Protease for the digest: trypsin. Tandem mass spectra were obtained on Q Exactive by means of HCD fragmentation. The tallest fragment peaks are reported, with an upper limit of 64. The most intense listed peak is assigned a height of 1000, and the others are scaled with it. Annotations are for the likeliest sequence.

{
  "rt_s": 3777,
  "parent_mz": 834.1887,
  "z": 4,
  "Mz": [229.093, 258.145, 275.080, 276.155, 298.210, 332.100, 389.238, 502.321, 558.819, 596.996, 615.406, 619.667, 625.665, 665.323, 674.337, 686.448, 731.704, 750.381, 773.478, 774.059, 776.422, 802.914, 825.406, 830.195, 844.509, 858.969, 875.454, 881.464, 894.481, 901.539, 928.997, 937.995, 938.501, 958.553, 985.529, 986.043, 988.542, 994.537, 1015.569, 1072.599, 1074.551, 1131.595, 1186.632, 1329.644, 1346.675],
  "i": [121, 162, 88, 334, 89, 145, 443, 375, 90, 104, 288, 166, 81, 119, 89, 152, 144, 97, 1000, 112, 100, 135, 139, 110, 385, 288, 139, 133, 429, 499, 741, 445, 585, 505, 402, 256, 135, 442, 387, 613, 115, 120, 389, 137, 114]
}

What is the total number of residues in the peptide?
33 residues.

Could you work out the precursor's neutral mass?
Take the m/z, subtract 1.00728, multiply what remains by 4, and you get 3332.726 Da.

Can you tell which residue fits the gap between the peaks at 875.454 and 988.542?
The residue matching the gap of 113.088 is leucine or isoleucine (L/I), residue mass 113.084.

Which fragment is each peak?
276.16 (y2 +EK), 389.24 (y3 +I), 502.32 (y4 +L), 615.41 (y5 +L), 686.45 (y6 +A), 773.48 (y7 +S), 844.51 (y8 +A), 901.54 (y9 +G), 958.55 (y10 +G), 1015.57 (y11 +G), 1072.60 (y12 +G), 1186.63 (y13 +N), 1346.68 (y14 +C(cam)), 875.45 (b8), 988.54 (b9 +L), 558.82 (b10^2+ +K), 858.97 (b16^2+), 894.48 (b17^2+ +A), 938.00 (b18^2+ +S), 625.67 (b18^3+), 994.54 (b19^2+ +I), 1074.55 (b20^2+ +C(cam)), 1131.60 (b21^2+ +N), 258.15 (y2-H2O), 1329.64 (y14-NH3), 665.32 (y14-NH3^2+), 929.00 (b18-H2O^2+), 985.53 (b19-H2O^2+), 986.04 (b19-NH3^2+), 229.09 (internal NGG), 275.08 (internal C(cam)N), 298.21 (internal ALL), 332.10 (internal C(cam)NG), 938.50 (b18^2+ isotope)

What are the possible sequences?
IVVHM(ox)AHALKPGEFGLASIC(cam)NGGGGASALLIEK
Assignment confidence: confident, 98%

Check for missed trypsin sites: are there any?
No.